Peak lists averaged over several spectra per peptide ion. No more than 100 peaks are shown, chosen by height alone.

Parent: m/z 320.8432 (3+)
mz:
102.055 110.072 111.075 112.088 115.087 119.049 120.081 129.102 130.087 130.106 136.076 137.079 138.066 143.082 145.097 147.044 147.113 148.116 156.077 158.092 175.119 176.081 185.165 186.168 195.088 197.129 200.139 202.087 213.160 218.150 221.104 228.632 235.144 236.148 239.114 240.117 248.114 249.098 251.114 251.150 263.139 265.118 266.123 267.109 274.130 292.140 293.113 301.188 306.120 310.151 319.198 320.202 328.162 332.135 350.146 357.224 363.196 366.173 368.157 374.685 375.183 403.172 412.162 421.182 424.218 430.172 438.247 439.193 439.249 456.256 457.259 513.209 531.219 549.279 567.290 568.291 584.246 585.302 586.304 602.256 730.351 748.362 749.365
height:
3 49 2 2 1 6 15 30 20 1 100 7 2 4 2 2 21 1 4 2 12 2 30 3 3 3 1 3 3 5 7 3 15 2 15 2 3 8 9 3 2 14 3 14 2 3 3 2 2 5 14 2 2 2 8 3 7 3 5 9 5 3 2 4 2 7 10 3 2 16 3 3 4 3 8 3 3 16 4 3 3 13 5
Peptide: LVYEHTAK (confident)
Share of listed intensity explained: 82%
Cleavages seen: 7 of 7
Taxon: Escherichia coli
Order not fixed by the main ion series: none
What each peak is: immonium E at 102.055; immonium H at 110.072; immonium H isotope at 111.075; y1-H2O at 129.102; y1-NH3 at 130.087; y1-H2O isotope at 130.106; immonium Y at 136.076; immonium Y isotope at 137.079; y1 at 147.113; y1 isotope at 148.116; a2 at 185.165; a2 isotope at 186.168; y2-H2O at 200.139; b2 at 213.160; y2 at 218.150; internal-HT-H2O at 221.104; y4++ at 228.632; internal-VY-CO at 235.144; internal-VY-CO isotope at 236.148; internal-HT at 239.114; internal-HT isotope at 240.117; internal-EH-H2O at 249.098; internal-VY at 263.139; internal-YE-CO at 265.118; internal-YE-CO isotope at 266.123; internal-EH at 267.109; internal-HTA-H2O at 292.140; internal-YE at 293.113; y3-H2O at 301.188; internal-HTA at 310.151; y3 at 319.198; y3 isotope at 320.202; internal-EHT-H2O at 350.146; y6-NH3++ at 366.173; internal-EHT at 368.157; y6++ at 374.685; y6++ isotope at 375.183; internal-YEH-H2O at 412.162; y7++ at 424.218; internal-YEH at 430.172; y4-H2O at 438.247; internal-EHTA at 439.193; y4-H2O isotope at 439.249; y4 at 456.256; y4 isotope at 457.259; internal-YEHT at 531.219; y5-H2O at 567.290; y5-H2O isotope at 568.291; y5 at 585.302; y5 isotope at 586.304; y6-H2O at 730.351; y6 at 748.362; y6 isotope at 749.365

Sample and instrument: Biological source: Escherichia coli. Fragmented by HCD.